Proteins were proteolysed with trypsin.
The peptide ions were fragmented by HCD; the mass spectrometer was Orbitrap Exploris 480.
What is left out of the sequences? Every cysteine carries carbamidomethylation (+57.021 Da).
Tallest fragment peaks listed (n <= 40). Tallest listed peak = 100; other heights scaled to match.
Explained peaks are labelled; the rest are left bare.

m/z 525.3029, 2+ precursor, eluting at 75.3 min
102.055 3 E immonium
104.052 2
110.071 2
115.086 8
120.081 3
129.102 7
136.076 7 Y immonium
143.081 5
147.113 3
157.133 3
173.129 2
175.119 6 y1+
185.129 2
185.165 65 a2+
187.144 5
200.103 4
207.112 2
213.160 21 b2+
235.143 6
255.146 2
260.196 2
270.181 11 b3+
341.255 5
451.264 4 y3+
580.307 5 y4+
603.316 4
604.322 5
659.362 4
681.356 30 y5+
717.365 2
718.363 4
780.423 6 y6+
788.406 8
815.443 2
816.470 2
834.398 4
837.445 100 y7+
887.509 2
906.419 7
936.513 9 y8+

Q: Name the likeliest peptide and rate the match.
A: LVGVTEIYR
Estimated probability: 0.99

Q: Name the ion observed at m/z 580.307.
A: It is y4+ at m/z 580.307: the last 4 residues (EIYR), charge 1+.

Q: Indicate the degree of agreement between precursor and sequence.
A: We calculate m/z 525.3031, so the error is -0.4 ppm.

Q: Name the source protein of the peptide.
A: Histidinol dehydrogenase (hisD, Q1MLP6, Rhizobium johnstonii), residues 178 to 186; it is shared, with other genes numbering 1.